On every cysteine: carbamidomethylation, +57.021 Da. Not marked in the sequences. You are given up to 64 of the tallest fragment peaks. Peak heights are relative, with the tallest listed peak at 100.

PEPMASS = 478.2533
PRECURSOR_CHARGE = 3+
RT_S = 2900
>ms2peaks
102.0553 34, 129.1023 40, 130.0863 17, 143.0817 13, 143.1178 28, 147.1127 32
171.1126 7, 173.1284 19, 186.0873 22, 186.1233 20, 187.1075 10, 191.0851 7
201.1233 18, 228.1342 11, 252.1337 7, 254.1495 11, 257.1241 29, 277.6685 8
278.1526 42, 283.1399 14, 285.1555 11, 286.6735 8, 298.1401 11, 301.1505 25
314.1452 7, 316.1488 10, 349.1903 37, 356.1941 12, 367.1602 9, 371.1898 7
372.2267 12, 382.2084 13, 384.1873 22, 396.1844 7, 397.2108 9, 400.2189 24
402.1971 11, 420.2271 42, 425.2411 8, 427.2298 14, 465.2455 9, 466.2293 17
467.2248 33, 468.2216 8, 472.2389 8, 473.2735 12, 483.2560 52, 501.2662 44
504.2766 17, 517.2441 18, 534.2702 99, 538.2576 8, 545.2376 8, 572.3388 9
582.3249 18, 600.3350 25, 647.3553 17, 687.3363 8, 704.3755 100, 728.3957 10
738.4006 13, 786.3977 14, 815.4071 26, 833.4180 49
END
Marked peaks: 147.11 = y1 | 278.15 = y2 | 349.19 = y3 | 420.23 = y4 | 534.27 = y5 | 647.36 = y6 | 704.38 = y7 | 833.42 = y8 | 186.12 = b2 | 301.15 = b3 | 400.22 = b4 | 501.27 = b5 | 600.34 = b6 | 786.40 = b8 | 129.10 = y1-H2O | 130.09 = y1-NH3 | 517.24 = y5-NH3 | 815.41 = y8-H2O | 283.14 = b3-H2O | 382.21 = b4-H2O | 483.26 = b5-H2O | 582.32 = b6-H2O | 372.23 = a4 | 473.27 = a5 | 572.34 = a6 | 143.08 = int(AA) | 143.12 = int(GI-CO) | 171.11 = int(GI) | 173.13 = int(VT-CO) | 186.09 = int(NA) | 201.12 = int(VT) | 228.13 = int(IN) | 257.12 = int(NAA) | 285.16 = int(GIN) | 298.14 = int(DVT-H2O) | 316.15 = int(DVT) | 356.19 = int(GINA) | 102.06 = immonium E
Top hit: GKDVTVEGINAAMK, near certain
Modifications: none
Theoretical neutral mass: 1431.7392 Da
Error: -0.8 ppm
Intensity explained: 78%
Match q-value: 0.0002
Protein: Glyceraldehyde-3-phosphate dehydrogenase (gap, D8DZJ1)
Protein positions: 257-270
Neutral mass: 1431.738 Da
Residues whose order the peaks leave open: G1-K2

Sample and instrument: The sample was obtained from Segatella baroniae B14. Recorded for this sample: strain: B14; material: cells; medium: M2-B. The protease here was trypsin. Mass spectrometer Q Exactive HF, fragmentation HCD.